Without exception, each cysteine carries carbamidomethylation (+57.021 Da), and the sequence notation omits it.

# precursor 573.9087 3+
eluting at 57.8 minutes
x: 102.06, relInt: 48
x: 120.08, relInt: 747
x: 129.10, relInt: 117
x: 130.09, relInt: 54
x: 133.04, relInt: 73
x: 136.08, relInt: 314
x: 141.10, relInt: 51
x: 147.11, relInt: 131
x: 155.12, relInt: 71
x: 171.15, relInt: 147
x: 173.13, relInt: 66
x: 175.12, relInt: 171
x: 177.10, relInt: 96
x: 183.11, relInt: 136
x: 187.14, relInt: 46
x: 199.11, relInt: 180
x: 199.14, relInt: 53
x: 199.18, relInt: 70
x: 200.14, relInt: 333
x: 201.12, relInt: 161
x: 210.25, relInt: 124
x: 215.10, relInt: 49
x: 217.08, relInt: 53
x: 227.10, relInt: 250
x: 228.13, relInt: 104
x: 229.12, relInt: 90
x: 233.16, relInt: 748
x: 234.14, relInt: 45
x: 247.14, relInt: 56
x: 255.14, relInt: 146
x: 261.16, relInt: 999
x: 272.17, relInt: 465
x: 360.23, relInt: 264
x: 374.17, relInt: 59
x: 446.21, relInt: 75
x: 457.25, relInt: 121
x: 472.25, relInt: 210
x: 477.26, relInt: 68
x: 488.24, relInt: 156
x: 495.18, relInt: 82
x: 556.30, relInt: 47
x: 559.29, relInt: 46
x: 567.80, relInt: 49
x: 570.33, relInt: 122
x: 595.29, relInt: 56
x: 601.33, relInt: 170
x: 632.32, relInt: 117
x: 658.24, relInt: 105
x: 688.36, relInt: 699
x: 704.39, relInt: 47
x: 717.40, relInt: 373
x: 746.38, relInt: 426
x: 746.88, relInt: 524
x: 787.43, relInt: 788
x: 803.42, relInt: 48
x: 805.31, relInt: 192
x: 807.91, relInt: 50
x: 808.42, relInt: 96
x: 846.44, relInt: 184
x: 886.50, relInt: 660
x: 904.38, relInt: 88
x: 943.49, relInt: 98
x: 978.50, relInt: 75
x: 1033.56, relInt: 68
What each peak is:
175.12,y1 +R
495.18,y3 +CC
658.24,y4 +Y
805.31,y5 +F
904.38,y6 +V
120.08,F immonium
133.04,C(cam) immonium
136.08,Y immonium
Leading candidate: DDTALNDAVFYCCR 90%
Modified residues: only the fixed ones
Molecular formula: C71H106N20O26S2
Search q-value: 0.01

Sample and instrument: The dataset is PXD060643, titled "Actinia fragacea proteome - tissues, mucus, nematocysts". organism=Actinia fragacea. Sample conditions: material: nematocysts; extract: SDT buffer protein extract, trypsin digest. Protein cleavage by trypsin. The mass spectrometer used for acquisition was Q Exactive HF.